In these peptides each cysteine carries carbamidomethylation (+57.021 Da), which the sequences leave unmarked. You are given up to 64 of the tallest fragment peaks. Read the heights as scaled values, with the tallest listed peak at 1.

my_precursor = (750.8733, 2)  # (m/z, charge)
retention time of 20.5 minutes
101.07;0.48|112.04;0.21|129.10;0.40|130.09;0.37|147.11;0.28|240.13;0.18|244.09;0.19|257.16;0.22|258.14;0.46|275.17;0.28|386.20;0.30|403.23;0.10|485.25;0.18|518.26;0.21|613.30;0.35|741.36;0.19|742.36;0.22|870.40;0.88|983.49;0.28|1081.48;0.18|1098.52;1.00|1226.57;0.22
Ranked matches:
  REQAQQEIDQQK (confident)
Molecular formula: C60H101N21O24
Theoretical neutral mass: 1499.7328 Da
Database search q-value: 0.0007
From protein: ATP synthase subunit b' (atpF2, Q31RF4)
Fragment matches:
101.07;0.48 imm. Q|112.04;0.21 ?|129.10;0.40 y1-H2O|130.09;0.37 y1-NH3|147.11;0.28 y1|240.13;0.18 ?|244.09;0.19 int DQ|257.16;0.22 y2-H2O|258.14;0.46 y2-NH3|275.17;0.28 y2|386.20;0.30 y3-NH3|403.23;0.10 y3|485.25;0.18 b4|518.26;0.21 y4|613.30;0.35 b5|741.36;0.19 b6|742.36;0.22 prec-NH3++|870.40;0.88 b7|983.49;0.28 b8|1081.48;0.18 b9-NH3|1098.52;1.00 b9|1226.57;0.22 b10

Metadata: Species of origin: Synechococcus elongatus PCC 7942 = FACHB-805. The proteins were cleaved with trypsin. Measured on Q Exactive.